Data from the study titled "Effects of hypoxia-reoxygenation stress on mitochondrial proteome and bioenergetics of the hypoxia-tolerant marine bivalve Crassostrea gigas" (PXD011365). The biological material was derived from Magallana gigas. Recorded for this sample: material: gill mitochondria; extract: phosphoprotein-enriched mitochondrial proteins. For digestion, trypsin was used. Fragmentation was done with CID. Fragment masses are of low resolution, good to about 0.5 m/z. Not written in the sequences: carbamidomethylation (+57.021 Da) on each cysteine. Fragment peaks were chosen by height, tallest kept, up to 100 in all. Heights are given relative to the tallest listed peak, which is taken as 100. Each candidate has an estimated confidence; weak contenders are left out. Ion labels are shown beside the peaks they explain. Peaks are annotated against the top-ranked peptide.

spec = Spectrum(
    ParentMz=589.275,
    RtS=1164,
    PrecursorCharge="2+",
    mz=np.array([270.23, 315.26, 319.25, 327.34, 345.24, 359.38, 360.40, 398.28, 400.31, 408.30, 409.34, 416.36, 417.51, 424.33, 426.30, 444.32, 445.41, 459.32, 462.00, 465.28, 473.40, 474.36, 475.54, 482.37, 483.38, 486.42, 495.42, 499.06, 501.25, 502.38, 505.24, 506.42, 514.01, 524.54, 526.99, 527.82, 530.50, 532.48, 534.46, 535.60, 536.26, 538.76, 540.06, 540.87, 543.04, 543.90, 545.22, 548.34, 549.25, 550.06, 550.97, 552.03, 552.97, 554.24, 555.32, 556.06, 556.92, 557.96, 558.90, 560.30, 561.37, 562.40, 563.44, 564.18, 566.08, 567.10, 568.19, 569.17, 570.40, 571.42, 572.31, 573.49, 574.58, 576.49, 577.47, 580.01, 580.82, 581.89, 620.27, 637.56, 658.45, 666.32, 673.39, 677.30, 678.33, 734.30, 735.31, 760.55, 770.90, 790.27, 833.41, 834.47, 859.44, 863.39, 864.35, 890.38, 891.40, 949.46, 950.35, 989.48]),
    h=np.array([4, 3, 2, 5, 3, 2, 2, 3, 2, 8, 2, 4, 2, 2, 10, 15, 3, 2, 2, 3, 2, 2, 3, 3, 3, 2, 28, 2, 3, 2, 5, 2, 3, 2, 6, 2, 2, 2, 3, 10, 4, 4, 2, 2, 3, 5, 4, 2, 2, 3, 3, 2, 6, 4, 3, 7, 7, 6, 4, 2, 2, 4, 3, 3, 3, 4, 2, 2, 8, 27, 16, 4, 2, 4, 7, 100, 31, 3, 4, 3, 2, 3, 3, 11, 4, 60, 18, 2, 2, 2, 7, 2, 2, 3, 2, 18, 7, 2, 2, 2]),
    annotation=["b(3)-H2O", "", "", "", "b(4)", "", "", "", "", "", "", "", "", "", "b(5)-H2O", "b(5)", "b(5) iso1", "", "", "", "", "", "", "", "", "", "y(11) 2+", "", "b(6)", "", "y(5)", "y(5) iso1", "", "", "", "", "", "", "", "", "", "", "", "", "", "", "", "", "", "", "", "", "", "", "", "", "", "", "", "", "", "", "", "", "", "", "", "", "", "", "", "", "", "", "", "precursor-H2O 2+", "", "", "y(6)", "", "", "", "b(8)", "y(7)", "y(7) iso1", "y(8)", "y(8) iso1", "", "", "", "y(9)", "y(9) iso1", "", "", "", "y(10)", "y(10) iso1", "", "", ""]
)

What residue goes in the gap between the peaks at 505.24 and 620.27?
The distance between the peaks is 115.03, which fits the residue mass of aspartate (D), 115.03.

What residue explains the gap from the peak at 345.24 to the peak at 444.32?
The distance between the peaks is 99.08, which fits the residue mass of valine (V), 99.07.

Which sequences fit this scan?
- STVGVGGDGEGSR - very high, 99%

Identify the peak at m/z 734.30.
That peak, m/z 734.30, is y(8): the last 8 residues (GGDGEGSR), charge 1+.

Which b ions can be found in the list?
b4, b5, b6 and b8.

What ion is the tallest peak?
The peak at m/z 580.01 is the ion precursor-H2O 2+, which here means the whole peptide after loss of water.